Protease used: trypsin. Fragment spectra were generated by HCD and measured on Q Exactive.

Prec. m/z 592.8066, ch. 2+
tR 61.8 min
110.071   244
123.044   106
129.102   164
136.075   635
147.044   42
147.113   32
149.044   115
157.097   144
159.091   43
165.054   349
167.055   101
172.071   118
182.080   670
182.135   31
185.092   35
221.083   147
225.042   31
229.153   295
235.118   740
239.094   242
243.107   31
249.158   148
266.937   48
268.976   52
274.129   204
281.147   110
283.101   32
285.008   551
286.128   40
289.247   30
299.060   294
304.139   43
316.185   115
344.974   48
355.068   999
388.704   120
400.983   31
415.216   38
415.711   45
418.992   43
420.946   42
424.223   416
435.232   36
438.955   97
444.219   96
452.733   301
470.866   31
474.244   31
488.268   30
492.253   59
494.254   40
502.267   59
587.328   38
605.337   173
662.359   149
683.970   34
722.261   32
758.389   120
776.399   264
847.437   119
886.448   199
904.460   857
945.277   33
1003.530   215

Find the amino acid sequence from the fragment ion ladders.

Precursor: m/z 592.8066; charge: 2+; neutral mass: 1183.599 Da.

b series, reading in from the N-terminus, initial value a proton (1.007):
b2 235.118: +234.111 = tentatively A + Y, or F + S, or H + P, order unknown
b4 435.232: +200.114 = tentatively L/I + S, or T + V, order unknown
b5 492.253: +57.021 = G
b6 605.337: +113.084 = L/I
b7 662.359: +57.022 = G
b8 776.399: +114.040 = N
b9 847.437: +71.038 = A
b10 904.460: +57.023 = G
b11 1003.530: +99.070 = V
Subtract the last b ion from the whole peptide (MH+, less water): 163.07 = Y

Sequence with mass gaps: [234.111][200.114]GLGNAGVY. L stands for leucine or isoleucine, which have the same mass.

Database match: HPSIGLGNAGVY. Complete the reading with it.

The gap of 234.111 is HP, calculated 234.112.
The gap of 200.114 is SI, calculated 200.116.
Its calculated mass is 1183.599 Da, and the precursor gives 1183.599.

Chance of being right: 99%
Ions assigned: 110.071 (immonium H), 129.102 (internal-GV-CO), 136.075 (immonium Y), 157.097 (internal-GV), 172.071 (internal-GN), 182.080 (y1), 185.092 (internal-PS), 235.118 (b2), 243.107 (internal-GNA), 281.147 (y2), 304.139 (b3-H2O), 388.704 (b8²⁺), 415.216 (b9-H2O²⁺), 415.711 (b9-NH3²⁺), 424.223 (b9²⁺), 435.232 (b4), 444.219 (b10-NH3²⁺), 452.733 (b10²⁺), 474.244 (b5-H2O), 492.253 (b5), 502.267 (b11²⁺), 587.328 (b6-H2O), 605.337 (b6), 662.359 (b7), 758.389 (b8-H2O), 776.399 (b8), 847.437 (b9), 886.448 (b10-H2O), 904.460 (b10), 1003.530 (b11)